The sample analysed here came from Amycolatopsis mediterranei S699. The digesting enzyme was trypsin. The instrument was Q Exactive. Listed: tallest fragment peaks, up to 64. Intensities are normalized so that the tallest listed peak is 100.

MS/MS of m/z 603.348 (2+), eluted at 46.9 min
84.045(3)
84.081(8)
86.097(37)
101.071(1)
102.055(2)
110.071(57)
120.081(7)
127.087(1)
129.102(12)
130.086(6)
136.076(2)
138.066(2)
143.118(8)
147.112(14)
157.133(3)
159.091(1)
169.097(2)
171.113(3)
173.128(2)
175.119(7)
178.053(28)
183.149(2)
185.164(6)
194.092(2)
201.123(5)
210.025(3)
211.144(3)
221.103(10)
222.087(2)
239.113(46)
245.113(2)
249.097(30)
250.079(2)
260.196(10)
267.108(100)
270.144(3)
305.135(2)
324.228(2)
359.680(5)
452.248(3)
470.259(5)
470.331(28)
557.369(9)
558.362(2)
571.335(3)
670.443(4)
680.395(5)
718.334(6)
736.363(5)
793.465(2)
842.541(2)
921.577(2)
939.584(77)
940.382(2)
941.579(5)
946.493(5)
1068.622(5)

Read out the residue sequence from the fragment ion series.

The precursor ion at m/z 603.348 carries charge 2+, so its neutral mass is 1204.681 Da.

We read the y series from the C-terminus, starting from water plus a proton (19.018):
y1 147.112: +128.094 = K
y2 260.196: +113.084 = L/I
y4 470.331: +210.135 = possibly L/I + P (order not shown)
y5 557.369: +87.038 = S
y6 670.443: +113.074 = L/I
y8 842.541: +172.098 = possibly A + T (order not shown)
y9 939.584: +97.043 = P
y10 1068.622: +129.038 = E
Intact peptide (MH+) less the final y ion: 137.07 = H

From a start of one proton (1.007), the b ions read from the N-terminal end:
b2 267.108: +266.101 = possibly E + H (order not shown)
b? 736.363: +469.255 = an unresolved gap
b? 946.493: +210.130 = possibly L/I + P (order not shown)
Gap from the last b ion to MH+ - H2O: 241.19 = possibly K + L/I (order not shown)

Combined: HEP[172.098]LS[210.130]LK. These steps give only the mass of each gap. L = Leu or Ile.

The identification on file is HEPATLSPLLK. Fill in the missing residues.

AT weighs 172.085, for the gap of 172.098.
PL weighs 210.137, for the gap of 210.130.
The whole peptide comes to 1204.682 Da, against 1204.681 measured.

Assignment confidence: 0.99
Marked peaks:
84.045 → E-18 immonium
84.081 → K-17 immonium
86.097 → L/I immonium
102.055 → E immonium
110.071 → H immonium
129.102 → y(1)-18
130.086 → y(1)-17
147.112 → y(1)
169.097 → int PA
173.128 → int LS-28
183.149 → int PL-28
201.123 → int LS
211.144 → int PL
239.113 → a(2)
249.097 → b(2)-18
260.196 → y(2)
267.108 → b(2)
270.144 → int PAT
324.228 → int PLL
359.680 → b(7)-18^2
470.259 → int PATLS
470.331 → y(4)
557.369 → y(5)
670.443 → y(6)
736.363 → b(7)
842.541 → y(8)
921.577 → y(9)-18
939.584 → y(9)
946.493 → b(9)
1068.622 → y(10)